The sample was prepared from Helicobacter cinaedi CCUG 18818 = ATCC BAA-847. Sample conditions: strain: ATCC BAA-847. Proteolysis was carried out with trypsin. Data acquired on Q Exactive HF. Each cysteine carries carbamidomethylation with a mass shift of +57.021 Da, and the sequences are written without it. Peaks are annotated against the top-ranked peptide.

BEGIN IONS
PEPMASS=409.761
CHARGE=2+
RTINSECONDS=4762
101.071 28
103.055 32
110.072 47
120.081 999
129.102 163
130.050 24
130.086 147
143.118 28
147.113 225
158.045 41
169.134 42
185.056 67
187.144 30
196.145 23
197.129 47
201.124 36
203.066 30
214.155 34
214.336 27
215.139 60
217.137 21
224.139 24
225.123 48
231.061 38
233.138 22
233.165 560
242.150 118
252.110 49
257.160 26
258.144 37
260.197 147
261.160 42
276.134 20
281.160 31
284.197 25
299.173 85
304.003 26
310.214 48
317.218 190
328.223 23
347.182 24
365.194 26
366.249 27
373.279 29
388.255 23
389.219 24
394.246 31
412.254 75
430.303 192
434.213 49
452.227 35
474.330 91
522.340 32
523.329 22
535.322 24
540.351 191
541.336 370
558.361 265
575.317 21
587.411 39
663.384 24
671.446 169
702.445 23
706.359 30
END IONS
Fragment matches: immonium Q = 101.07, immonium F = 120.08, y(1)-H2O = 129.10, y(1)-NH3 = 130.09, y(1) = 147.11, int(IQ-CO) = 214.16, a(2) = 233.17, int(IQ) = 242.15, y(2) = 260.20, b(2) = 261.16, int(LGL) = 284.20, int(QLG) = 299.17, y(3) = 317.22, b(3) = 389.22, int(IQLG) = 412.25, y(4) = 430.30, y(5)-NH3 = 541.34, y(5) = 558.36, y(6) = 671.45
Match: FIQLGLK
Estimated confidence: 99%
Formula: C40H67N9O9; Monoisotopic mass: 817.5062 Da; Backbone bonds with an ion: 6 of 6; Protein match: 3-oxoacyl-[acyl-carrier-protein] synthase 2 (fabF, A0AAI8MLC1); Residues: 72-78; Protein's organism: Helicobacter cinaedi; Neutral mass: 817.507 Da; Order not fixed by the main ion series: none